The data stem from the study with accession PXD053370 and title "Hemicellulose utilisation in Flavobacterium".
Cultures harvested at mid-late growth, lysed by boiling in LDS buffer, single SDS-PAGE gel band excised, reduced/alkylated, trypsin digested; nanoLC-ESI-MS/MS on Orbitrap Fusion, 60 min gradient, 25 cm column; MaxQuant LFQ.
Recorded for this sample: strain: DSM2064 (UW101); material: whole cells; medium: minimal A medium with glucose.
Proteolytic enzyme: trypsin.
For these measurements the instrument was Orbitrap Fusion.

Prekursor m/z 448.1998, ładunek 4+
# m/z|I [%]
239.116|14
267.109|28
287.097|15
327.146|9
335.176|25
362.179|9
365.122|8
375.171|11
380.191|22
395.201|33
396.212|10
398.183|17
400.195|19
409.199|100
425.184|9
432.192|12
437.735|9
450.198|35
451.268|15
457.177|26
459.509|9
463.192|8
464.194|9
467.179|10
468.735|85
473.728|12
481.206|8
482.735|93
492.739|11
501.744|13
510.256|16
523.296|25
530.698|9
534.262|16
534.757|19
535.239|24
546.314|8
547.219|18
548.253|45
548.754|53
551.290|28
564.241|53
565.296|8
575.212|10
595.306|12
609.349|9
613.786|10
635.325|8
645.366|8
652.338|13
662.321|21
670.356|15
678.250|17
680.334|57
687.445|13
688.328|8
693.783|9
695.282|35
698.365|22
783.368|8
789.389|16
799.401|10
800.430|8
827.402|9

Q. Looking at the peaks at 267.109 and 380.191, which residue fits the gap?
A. Delta = 113.082; match: leucine or isoleucine (L/I) (residue mass 113.084).

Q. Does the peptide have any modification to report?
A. None.

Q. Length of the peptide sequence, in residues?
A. Residue count: 15.

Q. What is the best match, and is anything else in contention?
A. HELKGDHFMMNDGMK
Probability correct: 0.99

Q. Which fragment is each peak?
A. 239.116: a2, 267.109: b2, 287.097: NDG internal, 335.176: y3, 362.179: b3-H2O, 380.191: b3, 400.195: b7-H2O++, 409.199: b7++, 432.192: y4-H2O, 450.198: y4, 473.728: b8-H2O++, 482.735: b8++, 547.219: y5-NH3, 548.253: b9++, 548.754: b9++ isotope, 564.241: y5, 652.338: a6, 662.321: b6-H2O, 678.250: y6-NH3, 680.334: b6, 695.282: y6

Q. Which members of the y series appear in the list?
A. y3, y4, y5 and y6.

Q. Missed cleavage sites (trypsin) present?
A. 1, namely after K4.

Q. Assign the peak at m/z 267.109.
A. m/z 267.109 corresponds to b2, i.e. the first 2 residues (HE), charge 1+.

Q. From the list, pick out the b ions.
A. b2, b3, b6, b7, b8 and b9.